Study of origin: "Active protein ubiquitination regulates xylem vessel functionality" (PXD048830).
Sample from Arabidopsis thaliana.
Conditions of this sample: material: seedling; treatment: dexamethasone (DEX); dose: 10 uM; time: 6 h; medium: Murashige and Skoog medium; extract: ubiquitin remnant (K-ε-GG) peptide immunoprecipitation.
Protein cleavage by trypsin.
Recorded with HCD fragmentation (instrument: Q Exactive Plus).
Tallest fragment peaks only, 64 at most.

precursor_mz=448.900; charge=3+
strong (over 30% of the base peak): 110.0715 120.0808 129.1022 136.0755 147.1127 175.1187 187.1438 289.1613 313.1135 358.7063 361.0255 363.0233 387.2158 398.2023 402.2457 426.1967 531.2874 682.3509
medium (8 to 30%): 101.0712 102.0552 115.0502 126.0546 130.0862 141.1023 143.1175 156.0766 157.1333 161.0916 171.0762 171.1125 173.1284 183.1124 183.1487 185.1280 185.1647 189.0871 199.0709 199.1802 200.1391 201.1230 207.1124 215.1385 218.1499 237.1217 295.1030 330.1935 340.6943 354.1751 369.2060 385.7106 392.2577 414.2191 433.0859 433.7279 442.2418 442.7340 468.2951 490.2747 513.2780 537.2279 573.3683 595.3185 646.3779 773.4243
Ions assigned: 175.1187 y1, 289.1613 y2, 402.2457 y3, 531.2874 y4, 773.4243 y5, 387.2158 y5^2, 513.2780 y4-H2O, 442.2418 y6-H2O^2, 442.7340 y6-NH3^2, 199.0709 b2-H2O, 313.1135 b3-H2O, 426.1967 b4-H2O, 102.0552 a1, 189.0871 a2, 101.0712 imm. Q
Sequence: ESNLQK[GG]ELNR
Probability: 99%
Also possible: n/a
Mods: a diglycine remnant of ubiquitin on K6; Formula: C54H93N19O21; Share of listed intensity explained: 31%; Bonds covered: 5 of 9; Measured neutral mass: 1343.678 Da